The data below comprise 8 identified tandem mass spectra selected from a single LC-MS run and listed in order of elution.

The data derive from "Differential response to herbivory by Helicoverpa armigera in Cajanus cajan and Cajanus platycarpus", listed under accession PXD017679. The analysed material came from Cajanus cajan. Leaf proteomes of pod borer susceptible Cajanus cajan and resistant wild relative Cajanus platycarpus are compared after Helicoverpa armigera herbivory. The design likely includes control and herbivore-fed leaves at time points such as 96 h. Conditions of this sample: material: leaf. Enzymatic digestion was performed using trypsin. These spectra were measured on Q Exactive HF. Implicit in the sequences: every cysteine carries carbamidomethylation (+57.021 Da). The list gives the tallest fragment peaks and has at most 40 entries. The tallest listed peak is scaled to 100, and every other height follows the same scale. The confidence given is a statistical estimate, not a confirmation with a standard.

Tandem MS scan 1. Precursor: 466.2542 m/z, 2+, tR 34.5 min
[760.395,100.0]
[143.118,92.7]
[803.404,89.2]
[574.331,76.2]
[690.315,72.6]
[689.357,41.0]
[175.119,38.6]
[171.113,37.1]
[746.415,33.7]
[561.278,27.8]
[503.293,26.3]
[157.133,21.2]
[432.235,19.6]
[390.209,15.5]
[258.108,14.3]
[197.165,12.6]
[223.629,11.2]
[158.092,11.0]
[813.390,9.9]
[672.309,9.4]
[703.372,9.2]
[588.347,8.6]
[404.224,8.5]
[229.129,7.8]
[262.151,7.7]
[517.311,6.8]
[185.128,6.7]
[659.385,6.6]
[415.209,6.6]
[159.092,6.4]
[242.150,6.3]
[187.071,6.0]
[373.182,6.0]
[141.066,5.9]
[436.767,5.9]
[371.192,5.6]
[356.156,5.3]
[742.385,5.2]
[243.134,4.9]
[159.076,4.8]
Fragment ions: y_1 +R (175.119); y_3 +WA (432.235); y_4 +E (561.278); y_5 +E (690.315); y_6 +L (803.404); y_1-NH3 (158.092); y_2-NH3 (229.129); y_3-NH3 (415.209); y_5-H2O (672.309); immonium W (159.092)
Best match: KLEEWAR
Probability: 98%
Modifications: none | Error: +1.6 ppm | Explained intensity: 32% | Cleavages seen: 5 of 6 | Neutral mass: 930.494 Da
Further peaks fit a co-eluting peptide: AVADALQSR (2+, m/z 465.75): b_2 (171.113); b_3 (242.150); y_2 (262.151); y_3 (390.209); y_4 (503.293); y_5 (574.331); y_6 (689.357); y_7 (760.395)

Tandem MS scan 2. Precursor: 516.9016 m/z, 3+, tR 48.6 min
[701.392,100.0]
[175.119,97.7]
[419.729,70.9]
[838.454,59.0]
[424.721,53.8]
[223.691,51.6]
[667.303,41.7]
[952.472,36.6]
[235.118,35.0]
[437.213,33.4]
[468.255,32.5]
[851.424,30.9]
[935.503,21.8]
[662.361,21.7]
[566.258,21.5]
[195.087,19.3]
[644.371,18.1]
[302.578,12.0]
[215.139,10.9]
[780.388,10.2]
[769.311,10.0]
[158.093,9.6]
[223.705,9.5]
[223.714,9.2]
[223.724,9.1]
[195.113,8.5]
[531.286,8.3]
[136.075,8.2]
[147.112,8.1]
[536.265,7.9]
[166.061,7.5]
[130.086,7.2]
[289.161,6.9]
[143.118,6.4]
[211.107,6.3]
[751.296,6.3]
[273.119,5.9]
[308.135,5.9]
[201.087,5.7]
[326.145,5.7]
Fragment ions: y_1 +R (175.119); y_3 +FD (437.213); y_4 +E (566.258); y_5 +T (667.303); y_6 +L (780.388); y_7 +A (851.424); y_8 +T (952.472); b_8 (769.311); y_1-NH3 (158.093); y_2-NH3 (273.119); y_9-H2O 2+ (536.265); b_8-H2O (751.296); internal SHT-H2O (308.135); internal SHT (326.145)
Best match: AGDESHTALTEFDR
Probability: 99%
Modifications: none | Error: -1.4 ppm | Explained intensity: 35% | Cleavages seen: 7 of 13 | Protein match: 60S ribosomal protein L3 (KK1_027637, A0A151S761) | Neutral mass: 1547.683 Da

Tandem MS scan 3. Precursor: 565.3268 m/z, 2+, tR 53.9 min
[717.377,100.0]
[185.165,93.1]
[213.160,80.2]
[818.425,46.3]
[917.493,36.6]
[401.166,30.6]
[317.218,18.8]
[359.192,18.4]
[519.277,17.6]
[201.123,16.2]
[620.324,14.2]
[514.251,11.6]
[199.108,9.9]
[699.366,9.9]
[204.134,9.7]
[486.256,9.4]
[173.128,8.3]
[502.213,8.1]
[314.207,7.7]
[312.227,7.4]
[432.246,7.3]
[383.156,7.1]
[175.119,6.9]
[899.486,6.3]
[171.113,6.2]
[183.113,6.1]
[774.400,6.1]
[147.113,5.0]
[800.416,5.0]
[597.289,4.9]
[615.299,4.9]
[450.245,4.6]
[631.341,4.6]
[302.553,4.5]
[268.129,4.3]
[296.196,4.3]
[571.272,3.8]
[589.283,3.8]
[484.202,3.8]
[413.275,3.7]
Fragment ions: y_1 +K (147.113); y_2 +G (204.134); y_3 +L (317.218); y_4 +D (432.246); y_5 +S (519.277); y_6 +T (620.324); y_7 +P (717.377); y_7 2+ (359.192); y_8 +T (818.425); y_9 +V (917.493); b_2 +VL (213.160); b_3 +V (312.227); b_4 +T (413.275); y_7-H2O (699.366); y_8-H2O (800.416); y_9-H2O (899.486); y_9-H2O 2+ (450.245); a_2 (185.165); internal LG (171.113); internal VT-CO (173.128); internal VT-H2O (183.113); internal TP (199.108); internal VT (201.123); internal LVT-H2O (296.196); internal LVT (314.207); internal PTSD (401.166); internal PTSDL (514.251); internal PTSDLG (571.272)
Best match: VLVTPTSDLGK
Probability: 99%
Modifications: none | Error: +0.0 ppm | Explained intensity: 90% | Cleavages seen: 9 of 10 | Neutral mass: 1128.639 Da

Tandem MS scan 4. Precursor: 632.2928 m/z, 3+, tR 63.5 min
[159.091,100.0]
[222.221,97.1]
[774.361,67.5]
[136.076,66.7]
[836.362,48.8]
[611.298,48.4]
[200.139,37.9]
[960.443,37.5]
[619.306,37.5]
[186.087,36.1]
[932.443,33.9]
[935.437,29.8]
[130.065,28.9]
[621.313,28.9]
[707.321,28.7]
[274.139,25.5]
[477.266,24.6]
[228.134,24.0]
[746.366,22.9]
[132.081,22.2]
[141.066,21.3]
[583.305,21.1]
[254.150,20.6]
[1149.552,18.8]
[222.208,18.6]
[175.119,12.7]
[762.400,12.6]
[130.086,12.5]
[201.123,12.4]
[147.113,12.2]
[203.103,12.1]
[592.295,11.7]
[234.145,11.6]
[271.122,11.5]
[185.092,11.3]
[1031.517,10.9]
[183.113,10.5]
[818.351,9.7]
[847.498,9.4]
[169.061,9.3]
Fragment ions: y_1 +K (147.113); y_2 +S (234.145); y_5 +GSV (477.266); y_6 +D (592.295); y_7 +D (707.321); y_8 +E (836.362); y_9 +V (935.437); b_5 (611.298); b_6 +Y (774.361); b_7 +W (960.443); y_1-NH3 (130.086); y_8-H2O (818.351); b_2-NH3 (271.122); a_5 (583.305); a_6 (746.366); a_7 (932.443); internal SVS (274.139); immonium Y (136.076); immonium W (159.091)
Best match: MRPPEYWVEDDGSVSK
Probability: 99%
Modifications: none | Error: -0.1 ppm | Explained intensity: 56% | Cleavages seen: 9 of 15 | Protein match: diaminopimelate decarboxylase (KK1_010118, A0A151TUY1) | Neutral mass: 1893.857 Da

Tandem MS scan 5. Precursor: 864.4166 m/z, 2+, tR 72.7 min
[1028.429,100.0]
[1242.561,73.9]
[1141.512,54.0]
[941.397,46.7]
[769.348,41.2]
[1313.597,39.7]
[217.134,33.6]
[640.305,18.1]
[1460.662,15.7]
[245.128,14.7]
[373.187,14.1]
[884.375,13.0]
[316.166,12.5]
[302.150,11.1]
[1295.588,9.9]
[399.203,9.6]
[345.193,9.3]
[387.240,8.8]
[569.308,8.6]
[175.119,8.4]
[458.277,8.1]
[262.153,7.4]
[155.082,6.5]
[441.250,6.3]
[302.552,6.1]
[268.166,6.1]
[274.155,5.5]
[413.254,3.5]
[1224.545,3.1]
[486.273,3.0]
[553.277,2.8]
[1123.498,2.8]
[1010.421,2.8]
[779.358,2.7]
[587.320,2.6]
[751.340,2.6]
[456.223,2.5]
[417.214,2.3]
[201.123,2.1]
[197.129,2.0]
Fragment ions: y_1 +R (175.119); y_2 +S (262.153); y_4 +YQ (553.277); y_5 +S (640.305); y_6 +E (769.348); y_7 +D (884.375); y_8 +G (941.397); y_9 +S (1028.429); y_10 +L (1141.512); y_11 +T (1242.561); y_12 +A (1313.597); y_13 +F (1460.662); y_14 2+ +P (779.358); b_3 +LGP (268.166); b_5 +FA (486.273); b_6 +T (587.320); y_3-NH3 (373.187); y_6-H2O (751.340); y_9-H2O (1010.421); y_10-H2O (1123.498); y_11-H2O (1224.545); y_12-H2O (1295.588); b_6-H2O (569.308); a_5 (458.277); internal GP (155.082); internal LS (201.123); internal PF-CO (217.134); internal PF (245.128); internal GPF (302.150); internal PFA (316.166); internal PFAT (417.214)
Best match: LGPFATLSGDESYQSR
Probability: 99%
Modifications: none | Error: +1.4 ppm | Explained intensity: 91% | Cleavages seen: 13 of 15 | Protein match: Hydroxymethylglutaryl-CoA synthase (KK1_013566, A0A151TJL5) | Neutral mass: 1726.819 Da

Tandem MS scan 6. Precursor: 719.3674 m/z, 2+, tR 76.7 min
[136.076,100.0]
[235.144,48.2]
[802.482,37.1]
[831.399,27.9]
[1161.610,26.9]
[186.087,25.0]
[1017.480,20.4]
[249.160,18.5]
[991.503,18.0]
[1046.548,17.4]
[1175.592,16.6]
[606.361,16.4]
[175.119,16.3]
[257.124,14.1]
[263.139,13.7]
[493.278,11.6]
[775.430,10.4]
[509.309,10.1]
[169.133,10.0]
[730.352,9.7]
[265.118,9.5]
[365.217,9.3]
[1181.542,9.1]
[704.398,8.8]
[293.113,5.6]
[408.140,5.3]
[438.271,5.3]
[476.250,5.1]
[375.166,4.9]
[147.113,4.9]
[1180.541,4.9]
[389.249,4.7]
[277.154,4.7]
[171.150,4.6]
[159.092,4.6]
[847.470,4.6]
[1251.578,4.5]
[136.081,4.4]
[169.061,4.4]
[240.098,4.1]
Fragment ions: y_1 +K (147.113); y_3 +AF (365.217); y_4 +Q (493.278); y_5 +L (606.361); y_7 +PV (802.482); y_9 +DE (1046.548); y_10 +E (1175.592); b_2 +VY (263.139); y_2-NH3 (277.154); y_4-NH3 (476.250); a_2 (235.144); internal YE-CO (265.118); internal YE (293.113); internal YED (408.140); internal PVLQ (438.271); internal PVLQA (509.309); immonium Y (136.076)
Best match: VYEDEPVLQAFK
Probability: 99%
Modifications: none | Error: +1.0 ppm | Explained intensity: 55% | Cleavages seen: 7 of 11 | Neutral mass: 1436.720 Da

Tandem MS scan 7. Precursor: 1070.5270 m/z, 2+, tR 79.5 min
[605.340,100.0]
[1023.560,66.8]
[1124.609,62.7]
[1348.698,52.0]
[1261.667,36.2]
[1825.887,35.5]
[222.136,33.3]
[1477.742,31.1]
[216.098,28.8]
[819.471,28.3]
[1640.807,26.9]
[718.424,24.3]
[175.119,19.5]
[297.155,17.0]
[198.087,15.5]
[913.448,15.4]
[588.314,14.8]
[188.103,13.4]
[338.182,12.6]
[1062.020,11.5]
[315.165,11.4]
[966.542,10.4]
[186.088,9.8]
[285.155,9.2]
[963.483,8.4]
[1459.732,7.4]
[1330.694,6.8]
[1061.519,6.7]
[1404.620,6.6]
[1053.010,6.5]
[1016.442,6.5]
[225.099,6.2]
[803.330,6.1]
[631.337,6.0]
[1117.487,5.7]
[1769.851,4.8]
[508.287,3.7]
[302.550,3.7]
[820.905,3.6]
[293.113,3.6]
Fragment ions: y_1 +R (175.119); y_2 +Y (338.182); y_4 +GL (508.287); y_5 +P (605.340); y_6 +L (718.424); y_7 +T (819.471); y_8 +F (966.542); y_9 +G (1023.560); y_10 +T (1124.609); y_11 +H (1261.667); y_11 2+ (631.337); y_12 +S (1348.698); y_13 +E (1477.742); y_14 +Y (1640.807); y_14 2+ (820.905); y_16 +GQ (1825.887); y_16 2+ (913.448); b_2 +NT (216.098); b_3 +V (315.165); b_9 (1016.442); b_10 +T (1117.487); y_5-NH3 (588.314); y_12-H2O (1330.694); y_13-H2O (1459.732); b_2-H2O (198.087); b_3-H2O (297.155); b_13-H2O (1404.620); a_2 (188.103); p-H2O 2+ (1061.519); p-NH3 2+ (1062.020); internal GQ (186.088); internal SH (225.099); internal VGQ (285.155); internal YE (293.113)
Best match: NTVGQYESHTGFTLPGLYR
Probability: 99%
Modifications: none | Error: +0.4 ppm | Explained intensity: 92% | Cleavages seen: 15 of 18 | Protein match: Sucrose synthase (KK1_027196, A0A151S836) | Neutral mass: 2139.039 Da

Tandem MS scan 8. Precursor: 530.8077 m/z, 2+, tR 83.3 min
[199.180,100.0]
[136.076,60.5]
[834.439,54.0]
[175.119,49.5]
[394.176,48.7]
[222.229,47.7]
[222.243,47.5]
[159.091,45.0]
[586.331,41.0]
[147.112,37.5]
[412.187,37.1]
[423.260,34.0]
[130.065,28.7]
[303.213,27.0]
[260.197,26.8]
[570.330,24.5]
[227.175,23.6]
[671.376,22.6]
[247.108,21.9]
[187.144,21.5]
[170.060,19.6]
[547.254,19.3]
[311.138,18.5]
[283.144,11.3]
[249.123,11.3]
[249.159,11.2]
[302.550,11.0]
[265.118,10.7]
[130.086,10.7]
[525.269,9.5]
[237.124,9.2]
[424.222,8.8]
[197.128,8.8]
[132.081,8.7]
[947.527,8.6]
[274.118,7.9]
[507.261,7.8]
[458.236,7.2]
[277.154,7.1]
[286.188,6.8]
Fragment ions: y_1 +K (147.112); y_2 +L (260.197); y_3 +Y (423.260); y_4 +F (570.330); y_5 +T (671.376); y_6 +Y (834.439); y_7 +L (947.527); b_2 +IL (227.175); y_1-NH3 (130.086); y_4-NH3 2+ (277.154); a_2 (199.180); internal YT-CO (237.124); internal YT-H2O (247.108); internal TF (249.123); internal YT (265.118); internal FY-CO (283.144); internal FY (311.138); internal YTF-H2O (394.176); internal YTF (412.187); internal FYL (424.222); internal LYTF (525.269); immonium Y (136.076)
Best match: ILYTFYLK
Probability: 99%
Modifications: none | Error: +0.4 ppm | Explained intensity: 59% | Cleavages seen: 7 of 7 | Protein match: allene-oxide cyclase (KK1_019437, A0A151TCR4) | Neutral mass: 1059.601 Da